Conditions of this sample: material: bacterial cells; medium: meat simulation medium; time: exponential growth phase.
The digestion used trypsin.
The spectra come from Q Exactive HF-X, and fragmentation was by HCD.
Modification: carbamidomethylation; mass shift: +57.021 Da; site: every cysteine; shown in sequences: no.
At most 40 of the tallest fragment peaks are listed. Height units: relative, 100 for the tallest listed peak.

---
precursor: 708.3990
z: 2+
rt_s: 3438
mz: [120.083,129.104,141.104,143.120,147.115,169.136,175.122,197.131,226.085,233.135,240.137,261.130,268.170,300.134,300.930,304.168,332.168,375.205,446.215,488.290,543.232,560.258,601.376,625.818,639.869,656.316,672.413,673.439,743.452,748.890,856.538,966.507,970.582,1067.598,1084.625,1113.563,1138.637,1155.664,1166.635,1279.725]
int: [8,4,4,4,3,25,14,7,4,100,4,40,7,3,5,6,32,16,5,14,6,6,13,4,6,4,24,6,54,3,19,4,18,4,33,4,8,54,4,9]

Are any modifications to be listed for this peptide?
Yes, it has oxidation on M1.

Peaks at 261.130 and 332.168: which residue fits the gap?
The residue mass of alanine (A) is 71.037, which matches the gap of 71.038.

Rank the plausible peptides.
M(+15.99)IANNLAALLAER
Probability correct: 99%

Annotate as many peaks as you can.
y1 (175.122), b2-CH4SO (197.131), a2 (233.135), b2 (261.130), b3-CH4SO (268.170), int ANN (300.134), y2 (304.168), b3 (332.168), y3 (375.205), b4 (446.215), y4 (488.290), b5-NH3 (543.232), b5 (560.258), y5 (601.376), b6-NH3 (656.316), y6 (672.413), y7 (743.452), y8 (856.538), y9 (970.582), y10-NH3 (1067.598), y10 (1084.625), y11-NH3 (1138.637), y11 (1155.664)

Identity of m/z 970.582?
The annotation at m/z 970.582 is y9, which stands for the last 9 residues (NLAALLAER), charge 1+.

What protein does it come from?
HTH cro/C1-type domain-containing protein (BTBSAS_10123, A0A1D2LX34, Brochothrix thermosphacta), residues 1 to 13.

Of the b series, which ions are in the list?
b2, b3, b4 and b5.